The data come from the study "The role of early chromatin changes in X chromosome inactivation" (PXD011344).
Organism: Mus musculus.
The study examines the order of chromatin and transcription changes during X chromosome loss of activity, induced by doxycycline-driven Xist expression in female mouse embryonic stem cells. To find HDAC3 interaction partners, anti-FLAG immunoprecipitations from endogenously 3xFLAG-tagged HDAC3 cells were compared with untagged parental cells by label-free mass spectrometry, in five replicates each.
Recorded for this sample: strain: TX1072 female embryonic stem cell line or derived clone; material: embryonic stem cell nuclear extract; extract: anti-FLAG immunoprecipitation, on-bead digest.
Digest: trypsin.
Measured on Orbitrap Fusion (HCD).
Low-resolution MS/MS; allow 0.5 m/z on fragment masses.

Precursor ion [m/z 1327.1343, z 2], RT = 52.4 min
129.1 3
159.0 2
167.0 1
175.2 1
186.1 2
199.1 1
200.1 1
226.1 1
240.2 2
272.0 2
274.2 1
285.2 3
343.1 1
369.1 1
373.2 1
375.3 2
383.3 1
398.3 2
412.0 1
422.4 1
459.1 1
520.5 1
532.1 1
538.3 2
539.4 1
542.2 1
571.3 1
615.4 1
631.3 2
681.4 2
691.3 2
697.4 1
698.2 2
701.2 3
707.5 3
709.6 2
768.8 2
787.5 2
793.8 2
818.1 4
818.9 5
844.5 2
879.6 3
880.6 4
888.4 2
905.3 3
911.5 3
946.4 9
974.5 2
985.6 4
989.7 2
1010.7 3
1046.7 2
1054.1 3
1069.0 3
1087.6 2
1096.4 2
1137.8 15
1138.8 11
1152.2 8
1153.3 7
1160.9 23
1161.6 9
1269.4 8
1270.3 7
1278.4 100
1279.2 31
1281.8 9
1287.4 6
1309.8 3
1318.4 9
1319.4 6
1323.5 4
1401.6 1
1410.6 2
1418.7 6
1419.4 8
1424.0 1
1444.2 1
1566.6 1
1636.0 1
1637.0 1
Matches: {"ISHSLYSGIEGLDES(ph)PTRNAALSR": "90%"}
Mods: phosphorylation on S15; Elemental formula: C109H178N33O42P; Precursor mass error: -0.2 ppm; Intensity explained: 33%; Bonds covered: 7 of 23; From protein: Partitioning defective 3 homolog (Pard3, Q99NH2); Taxon: Mus musculus; Observed mass: 2652.254 Da; Residues whose order the peaks leave open: I1-Y6, S7-E10, G11-D13, E14-S15, N19-R24
Explained peaks:
631.3 → y(6)
787.5 → y(7)
888.4 → y(8)
985.6 → y(9)
1281.8 → y(11)
701.2 → b(6)
1087.6 → b(10)
1278.4 → parent-H3PO4^2
1318.4 → parent-H2O^2